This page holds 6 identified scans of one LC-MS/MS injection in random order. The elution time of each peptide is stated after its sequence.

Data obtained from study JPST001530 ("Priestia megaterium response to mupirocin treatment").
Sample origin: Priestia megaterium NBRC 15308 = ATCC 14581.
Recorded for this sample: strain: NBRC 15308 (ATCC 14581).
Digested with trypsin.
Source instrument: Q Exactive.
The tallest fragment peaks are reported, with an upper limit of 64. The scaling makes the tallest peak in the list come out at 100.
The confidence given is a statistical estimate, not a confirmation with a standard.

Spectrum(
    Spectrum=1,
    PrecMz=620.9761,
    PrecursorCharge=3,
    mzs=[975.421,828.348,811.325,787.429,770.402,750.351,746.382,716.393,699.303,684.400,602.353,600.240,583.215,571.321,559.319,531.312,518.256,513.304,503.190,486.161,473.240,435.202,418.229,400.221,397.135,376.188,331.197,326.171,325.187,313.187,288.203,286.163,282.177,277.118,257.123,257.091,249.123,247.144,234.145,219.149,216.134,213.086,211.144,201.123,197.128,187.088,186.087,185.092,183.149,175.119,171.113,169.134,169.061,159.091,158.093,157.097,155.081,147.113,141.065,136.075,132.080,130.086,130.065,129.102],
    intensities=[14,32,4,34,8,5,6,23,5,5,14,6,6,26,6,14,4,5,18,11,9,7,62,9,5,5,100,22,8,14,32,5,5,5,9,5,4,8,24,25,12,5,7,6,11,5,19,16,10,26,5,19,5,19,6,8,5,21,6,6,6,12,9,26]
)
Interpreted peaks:
- 129.102: y1-H2O
- 130.086: y1-NH3
- 147.113: y1
- 157.097: y3-H2O++
- 158.093: int. AN-CO
- 159.091: imm W
- 169.134: int. PV-CO
- 171.113: int. VA
- 185.092: int. SP
- 186.087: int. AN
- 197.128: int. PV
- 201.123: int. LS
- 213.086: int. DP
- 216.134: y2-H2O
- 219.149: int. FV-CO
- 234.145: y2
- 247.144: int. FV
- 249.123: int. EF-CO
- 257.123: int. ANA
- 277.118: int. EF
- 313.187: y3-H2O
- 326.171: int. PVE
- 331.197: y3
- 376.188: int. VEF
- 400.221: y4-H2O
- 418.229: y4
- 473.240: int. PVEF
- 486.161: b4-NH3
- 503.190: b4
- 513.304: y5-H2O
- 531.312: y5
- 583.215: b5-NH3
- 600.240: b5
- 602.353: y6
- 699.303: b6
- 716.393: y7
- 770.402: y8-NH3
- 787.429: y8
- 811.325: b7-NH3
- 828.348: b7
- 975.421: b8
Best hit: WSNDPVEFVANALSPSK
Match probability: 99%
RT: 101.3 min

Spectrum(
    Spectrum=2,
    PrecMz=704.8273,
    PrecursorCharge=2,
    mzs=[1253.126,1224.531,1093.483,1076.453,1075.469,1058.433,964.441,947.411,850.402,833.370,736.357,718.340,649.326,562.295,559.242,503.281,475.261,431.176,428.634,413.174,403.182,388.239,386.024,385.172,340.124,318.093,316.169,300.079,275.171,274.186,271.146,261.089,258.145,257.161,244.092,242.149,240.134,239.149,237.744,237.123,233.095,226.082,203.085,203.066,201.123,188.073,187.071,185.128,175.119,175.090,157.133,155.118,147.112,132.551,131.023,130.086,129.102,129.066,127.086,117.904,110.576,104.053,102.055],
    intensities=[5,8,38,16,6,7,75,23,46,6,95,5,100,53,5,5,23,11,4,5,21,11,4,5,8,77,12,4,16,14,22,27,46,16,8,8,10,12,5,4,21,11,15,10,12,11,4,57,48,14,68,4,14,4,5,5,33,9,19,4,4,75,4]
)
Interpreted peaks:
- 102.055: imm E
- 104.053: imm M
- 157.133: a2
- 175.090: int. AM-CO
- 175.119: y1
- 185.128: b2
- 203.085: int. AM
- 226.082: int. EN-H2O
- 233.095: int. ME-CO
- 244.092: int. EN
- 257.161: y2-NH3
- 261.089: int. ME
- 274.186: y2
- 316.169: b3
- 475.261: y4
- 562.295: y5
- 649.326: y6
- 718.340: y7-H2O
- 736.357: y7
- 833.370: y8-NH3
- 850.402: y8
- 947.411: y9-NH3
- 964.441: y9
- 1075.469: y10-H2O
- 1076.453: y10-NH3
- 1093.483: y10
- 1224.531: y11
Best hit: LAMENNSSSSNVR
Match probability: 99%
RT: 18.8 min

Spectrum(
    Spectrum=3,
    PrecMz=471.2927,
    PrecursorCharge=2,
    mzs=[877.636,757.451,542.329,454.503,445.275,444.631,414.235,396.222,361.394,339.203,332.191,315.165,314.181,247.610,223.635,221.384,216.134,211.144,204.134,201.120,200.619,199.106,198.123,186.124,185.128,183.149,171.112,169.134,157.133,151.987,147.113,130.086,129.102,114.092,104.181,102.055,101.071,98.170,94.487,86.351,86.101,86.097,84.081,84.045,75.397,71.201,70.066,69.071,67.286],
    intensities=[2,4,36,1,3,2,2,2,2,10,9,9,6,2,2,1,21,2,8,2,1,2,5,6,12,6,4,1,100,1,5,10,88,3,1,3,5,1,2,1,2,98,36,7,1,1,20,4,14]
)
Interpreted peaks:
- 70.066: imm P
- 84.045: imm Q-NH3
- 84.081: imm K-NH3
- 86.097: imm L/I
- 101.071: imm Q
- 129.102: y1-H2O
- 130.086: y1-NH3
- 147.113: y1
- 157.133: a2
- 183.149: int. PI-CO
- 185.128: b2
- 186.124: y2-H2O
- 198.123: int. SK-H2O
- 204.134: y2
- 211.144: int. PI
- 216.134: int. SK
- 314.181: y3-H2O
- 315.165: y3-NH3
- 332.191: y3
- 339.203: int. PIQ
- 396.222: int. PIQG
- 445.275: y4
- 542.329: y5
- 757.451: y7
Best hit: AISKPIQGK
Match probability: 99%
RT: 13.6 min

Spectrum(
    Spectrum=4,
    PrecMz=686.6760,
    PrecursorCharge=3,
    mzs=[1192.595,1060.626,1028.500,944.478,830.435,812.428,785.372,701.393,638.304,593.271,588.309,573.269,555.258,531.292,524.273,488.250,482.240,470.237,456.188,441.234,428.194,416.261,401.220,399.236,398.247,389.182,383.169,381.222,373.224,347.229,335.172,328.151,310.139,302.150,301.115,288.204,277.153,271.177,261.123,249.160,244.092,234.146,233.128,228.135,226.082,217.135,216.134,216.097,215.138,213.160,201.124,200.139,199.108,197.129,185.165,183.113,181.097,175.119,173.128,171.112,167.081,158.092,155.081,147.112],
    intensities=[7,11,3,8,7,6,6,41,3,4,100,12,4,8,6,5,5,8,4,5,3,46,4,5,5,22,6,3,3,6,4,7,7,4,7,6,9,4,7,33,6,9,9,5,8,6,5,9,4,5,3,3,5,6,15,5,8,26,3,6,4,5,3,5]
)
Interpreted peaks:
- 155.081: int. GP
- 158.092: y1-NH3
- 171.112: int. IG
- 175.119: y1
- 181.097: int. PT-H2O
- 197.129: int. LT-H2O
- 199.108: int. PT
- 215.138: int. LT
- 216.097: int. TN
- 226.082: int. NE-H2O
- 244.092: int. NE
- 271.177: y2-NH3
- 288.204: y2
- 301.115: int. GDQ
- 302.150: int. GPF
- 310.139: int. PTE-H2O
- 328.151: int. PTE
- 398.247: y3-H2O
- 399.236: y3-NH3
- 416.261: y3
- 441.234: int. PTEL
- 531.292: y4
- 555.258: b6-H2O
- 573.269: b6
- 588.309: y5
- 701.393: y6
- 812.428: y7-H2O
- 830.435: y7
- 944.478: y8
- 1028.500: y9-NH3
Best hit: VGDGPFPTELTNEIGDQIR
Match probability: 99%
RT: 96.4 min

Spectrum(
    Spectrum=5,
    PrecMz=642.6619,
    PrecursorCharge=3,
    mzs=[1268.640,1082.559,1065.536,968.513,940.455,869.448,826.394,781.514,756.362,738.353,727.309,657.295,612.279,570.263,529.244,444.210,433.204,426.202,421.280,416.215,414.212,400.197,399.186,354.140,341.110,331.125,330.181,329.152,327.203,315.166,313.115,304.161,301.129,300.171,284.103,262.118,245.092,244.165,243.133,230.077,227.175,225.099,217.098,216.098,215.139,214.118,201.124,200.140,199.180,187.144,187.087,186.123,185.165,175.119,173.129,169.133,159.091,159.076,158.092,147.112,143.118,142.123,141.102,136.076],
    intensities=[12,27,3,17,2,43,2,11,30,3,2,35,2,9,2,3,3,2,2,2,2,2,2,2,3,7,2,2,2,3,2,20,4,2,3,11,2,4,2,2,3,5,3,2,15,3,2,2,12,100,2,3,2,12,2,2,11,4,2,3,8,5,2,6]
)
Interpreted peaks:
- 158.092: y1-NH3
- 159.076: int. TG
- 159.091: imm W
- 175.119: y1
- 186.123: int. NV-CO
- 187.144: a2
- 214.118: int. NV
- 215.139: b2
- 216.098: int. TGG
- 225.099: int. SH
- 230.077: int. GGD
- 300.171: int. LW
- 301.129: int. WN
- 304.161: y2
- 327.203: int. NVL
- 329.152: y5++
- 331.125: int. TGGD
- 354.140: int. SHE
- 400.197: int. WNV
- 414.212: int. LWN
- 433.204: y3
- 529.244: int. DLWN
- 570.263: y4
- 657.295: y5
- 738.353: y6-H2O
- 756.362: y6
- 869.448: y7
- 940.455: b9-H2O
- 968.513: y8
- 1065.536: y9-NH3
- 1082.559: y9
- 1268.640: y10
Best hit: TLTGGDLWNVLVSHEER
Match probability: 99%
RT: 95.9 min

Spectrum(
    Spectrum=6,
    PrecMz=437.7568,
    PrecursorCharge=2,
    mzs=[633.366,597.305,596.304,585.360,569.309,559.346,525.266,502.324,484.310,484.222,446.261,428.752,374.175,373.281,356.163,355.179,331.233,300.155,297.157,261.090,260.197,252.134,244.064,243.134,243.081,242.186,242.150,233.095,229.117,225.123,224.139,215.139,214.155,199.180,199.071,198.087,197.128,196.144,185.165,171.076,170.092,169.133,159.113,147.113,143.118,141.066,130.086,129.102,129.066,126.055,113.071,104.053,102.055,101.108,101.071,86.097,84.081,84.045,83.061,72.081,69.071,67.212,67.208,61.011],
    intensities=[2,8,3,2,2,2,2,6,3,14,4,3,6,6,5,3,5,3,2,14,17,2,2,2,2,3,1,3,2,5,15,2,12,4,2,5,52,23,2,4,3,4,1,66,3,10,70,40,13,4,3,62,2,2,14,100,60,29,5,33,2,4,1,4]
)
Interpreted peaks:
- 84.045: imm E-H2O
- 84.081: imm K-NH3
- 86.097: imm L/I
- 101.071: a1
- 101.108: imm K
- 102.055: imm E
- 104.053: imm M
- 129.102: y1-H2O
- 130.086: y1-NH3
- 147.113: y1
- 214.155: a2
- 215.139: int. EL-CO
- 224.139: b2-H2O
- 225.123: b2-NH3
- 233.095: int. ME-CO
- 242.150: b2
- 242.186: y2-H2O
- 243.081: int. ME-H2O
- 243.134: int. EL
- 260.197: y2
- 261.090: int. ME
- 355.179: b3-H2O
- 356.163: b3-NH3
- 373.281: y3
- 374.175: int. LME
- 428.752: precursor-H2O++
- 484.222: b4-H2O
- 484.310: y4-H2O
- 502.324: y4
- 597.305: b5-H2O
- 633.366: y5
Best hit: QLMELIK
Match probability: 99%
RT: 53.2 min